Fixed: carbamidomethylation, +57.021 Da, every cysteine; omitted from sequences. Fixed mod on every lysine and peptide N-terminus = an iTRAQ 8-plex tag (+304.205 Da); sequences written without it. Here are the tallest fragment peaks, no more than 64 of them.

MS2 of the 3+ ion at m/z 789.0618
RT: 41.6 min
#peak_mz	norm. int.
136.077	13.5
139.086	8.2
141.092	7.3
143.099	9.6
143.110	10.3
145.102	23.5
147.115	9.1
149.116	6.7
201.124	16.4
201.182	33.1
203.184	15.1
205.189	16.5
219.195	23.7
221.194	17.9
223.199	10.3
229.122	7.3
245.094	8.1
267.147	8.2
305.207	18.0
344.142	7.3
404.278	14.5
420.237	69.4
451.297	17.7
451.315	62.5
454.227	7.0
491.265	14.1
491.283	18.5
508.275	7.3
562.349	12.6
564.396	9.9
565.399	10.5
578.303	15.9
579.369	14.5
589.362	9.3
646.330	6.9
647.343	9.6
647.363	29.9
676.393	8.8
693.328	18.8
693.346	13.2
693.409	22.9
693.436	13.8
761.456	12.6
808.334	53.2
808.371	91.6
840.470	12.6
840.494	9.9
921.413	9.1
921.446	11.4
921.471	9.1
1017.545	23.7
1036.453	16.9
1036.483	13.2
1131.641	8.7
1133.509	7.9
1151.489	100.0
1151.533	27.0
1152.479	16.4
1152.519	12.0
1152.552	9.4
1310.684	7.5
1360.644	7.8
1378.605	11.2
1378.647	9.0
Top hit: DASDDLDDLNFFNQK
Est. probability: 99%
Could also be: none in contention
PTMs: only the fixed ones; Monoisotopic mass: 2364.1695 Da; Error: -2.5 ppm; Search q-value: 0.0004; Neutral mass: 2364.164 Da; Residues the ladder does not order: L9-N10
Identified fragments: y1+ = 451.315, y2+ = 579.369, y3+ = 693.409, y4+ = 840.494, b1+ = 420.237, b2+ = 491.283, b3+ = 578.303, b4+ = 693.328, b5+ = 808.371, b6+ = 921.446, b7+ = 1036.483, b8+ = 1151.489, b10+ = 1378.647, y2-NH3+ = 562.349, y3-NH3+ = 676.393, b8-H2O+ = 1133.509, b10-H2O+ = 1360.644, DDL internal = 344.142

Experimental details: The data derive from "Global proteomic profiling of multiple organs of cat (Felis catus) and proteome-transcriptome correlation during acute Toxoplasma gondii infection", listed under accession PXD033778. The analysed material came from Felis catus. Conditions of this sample: time: 7 days post-infection. The protease here was trypsin. Measured on TripleTOF 5600.